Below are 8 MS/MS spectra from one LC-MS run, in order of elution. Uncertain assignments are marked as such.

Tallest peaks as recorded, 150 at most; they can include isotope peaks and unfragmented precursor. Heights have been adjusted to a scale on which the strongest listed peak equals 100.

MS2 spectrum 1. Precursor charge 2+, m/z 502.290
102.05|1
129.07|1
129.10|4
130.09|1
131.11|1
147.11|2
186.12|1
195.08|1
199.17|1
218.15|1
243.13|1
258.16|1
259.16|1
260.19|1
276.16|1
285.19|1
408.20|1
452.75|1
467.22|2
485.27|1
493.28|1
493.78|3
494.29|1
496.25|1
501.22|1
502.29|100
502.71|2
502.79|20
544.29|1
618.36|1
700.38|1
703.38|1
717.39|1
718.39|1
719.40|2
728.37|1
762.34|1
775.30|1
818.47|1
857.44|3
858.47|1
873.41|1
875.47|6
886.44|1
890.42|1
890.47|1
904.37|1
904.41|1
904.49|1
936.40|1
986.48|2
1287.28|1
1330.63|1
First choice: KGVTAESLAK (75%); alternatively another sequence or form (25%)
Ions assigned: y1 147.11, y2 218.15, y6 618.36, y7 719.40, y8 818.47, y9 875.47, b2 186.12, b3 285.19, y1-H2O 129.10, y1-NH3 130.09, y9-NH3 858.47, precursor-H2O++ 493.28, precursor-NH3++ 493.78

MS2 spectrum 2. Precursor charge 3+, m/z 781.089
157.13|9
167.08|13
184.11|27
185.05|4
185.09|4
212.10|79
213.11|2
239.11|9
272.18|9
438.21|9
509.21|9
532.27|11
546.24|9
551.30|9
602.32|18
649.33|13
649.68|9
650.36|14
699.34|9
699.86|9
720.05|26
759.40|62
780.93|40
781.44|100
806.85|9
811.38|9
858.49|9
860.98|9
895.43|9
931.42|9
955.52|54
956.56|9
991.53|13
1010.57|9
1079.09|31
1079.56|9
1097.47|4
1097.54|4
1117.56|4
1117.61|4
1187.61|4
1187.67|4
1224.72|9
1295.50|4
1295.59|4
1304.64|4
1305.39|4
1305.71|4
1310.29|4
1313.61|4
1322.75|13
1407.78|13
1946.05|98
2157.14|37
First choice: AIPNPESPKPQGVAPVPSSELAR (35%); alternatively another sequence or form (65%)
Ions assigned: y7 759.40, y9 955.52, y14 1407.78, y19 1946.05, y21 2157.14, a2 157.13

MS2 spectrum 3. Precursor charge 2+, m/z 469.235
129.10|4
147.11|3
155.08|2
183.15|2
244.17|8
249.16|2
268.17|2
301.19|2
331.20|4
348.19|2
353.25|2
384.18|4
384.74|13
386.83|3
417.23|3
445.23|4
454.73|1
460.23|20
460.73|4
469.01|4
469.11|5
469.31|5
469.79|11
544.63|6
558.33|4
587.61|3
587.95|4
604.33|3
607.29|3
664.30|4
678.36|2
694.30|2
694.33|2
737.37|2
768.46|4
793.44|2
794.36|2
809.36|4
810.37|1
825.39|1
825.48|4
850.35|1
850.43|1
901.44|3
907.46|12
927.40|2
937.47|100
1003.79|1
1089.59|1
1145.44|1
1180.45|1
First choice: none found

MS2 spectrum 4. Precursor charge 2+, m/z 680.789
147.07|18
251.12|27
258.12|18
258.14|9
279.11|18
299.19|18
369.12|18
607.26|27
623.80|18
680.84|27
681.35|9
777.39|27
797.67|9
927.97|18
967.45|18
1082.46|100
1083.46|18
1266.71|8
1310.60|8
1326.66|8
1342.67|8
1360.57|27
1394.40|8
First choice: FMDTDNFEDVK (60%); alternatively another sequence or form (40%)
Ions assigned: y8 967.45, y9 1082.46, y10++ 607.26, b2 279.11, a2 251.12, precursor 1360.57, y9 M+1 1083.46

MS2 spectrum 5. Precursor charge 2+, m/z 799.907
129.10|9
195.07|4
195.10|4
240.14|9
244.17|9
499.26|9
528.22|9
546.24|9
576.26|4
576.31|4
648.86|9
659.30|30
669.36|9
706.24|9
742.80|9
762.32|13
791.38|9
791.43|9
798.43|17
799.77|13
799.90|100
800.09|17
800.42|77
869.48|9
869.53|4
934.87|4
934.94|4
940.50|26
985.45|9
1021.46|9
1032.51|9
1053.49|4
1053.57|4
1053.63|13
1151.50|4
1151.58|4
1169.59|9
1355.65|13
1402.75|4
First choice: (ac)-MEKDIAAPADSIAPK (35%); alternatively another sequence or form (65%)
Ions assigned: y2 244.17, y9 869.48, y10 940.50, y13++ 648.86, b5 659.30, b13 1355.65, y12-NH3 1151.58, b4-H2O 528.22, precursor-NH3++ 791.38, precursor++ 799.90, AAP internal 240.14

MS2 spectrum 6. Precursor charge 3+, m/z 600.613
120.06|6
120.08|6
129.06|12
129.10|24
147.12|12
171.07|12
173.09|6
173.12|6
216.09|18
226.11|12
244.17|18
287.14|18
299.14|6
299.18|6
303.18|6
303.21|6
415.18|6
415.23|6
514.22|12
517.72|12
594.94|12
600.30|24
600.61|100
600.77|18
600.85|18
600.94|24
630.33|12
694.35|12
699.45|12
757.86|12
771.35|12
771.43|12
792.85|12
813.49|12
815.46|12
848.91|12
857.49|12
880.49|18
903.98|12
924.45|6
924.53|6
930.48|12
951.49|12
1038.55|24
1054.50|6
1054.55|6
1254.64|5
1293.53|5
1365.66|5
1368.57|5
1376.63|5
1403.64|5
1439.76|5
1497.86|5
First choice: no reliable match

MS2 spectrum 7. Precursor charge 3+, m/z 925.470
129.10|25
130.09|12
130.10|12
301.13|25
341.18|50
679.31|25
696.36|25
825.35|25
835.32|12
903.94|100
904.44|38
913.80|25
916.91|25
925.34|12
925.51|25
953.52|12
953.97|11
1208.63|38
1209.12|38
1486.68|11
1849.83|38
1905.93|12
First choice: none found

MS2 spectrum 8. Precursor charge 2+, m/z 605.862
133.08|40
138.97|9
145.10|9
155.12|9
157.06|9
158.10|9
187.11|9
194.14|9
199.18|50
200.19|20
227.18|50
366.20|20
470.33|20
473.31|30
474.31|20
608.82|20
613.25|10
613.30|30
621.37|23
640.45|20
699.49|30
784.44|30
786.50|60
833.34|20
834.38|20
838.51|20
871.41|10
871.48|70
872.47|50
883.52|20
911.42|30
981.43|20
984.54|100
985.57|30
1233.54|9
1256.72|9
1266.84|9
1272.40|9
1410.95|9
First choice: LIISYFSIVR (90%)
Ions assigned: y5 621.37, y6 784.44, y7 871.48, y8 984.54, a2 199.18

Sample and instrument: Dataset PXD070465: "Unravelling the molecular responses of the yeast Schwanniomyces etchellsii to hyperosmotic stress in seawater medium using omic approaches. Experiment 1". Recorded for this sample: organism: Schwanniomyces etchellsii; strain: CECT 11406; material: yeast cells. Protease for the digest: trypsin. Instrument for these spectra: TripleTOF 6600+.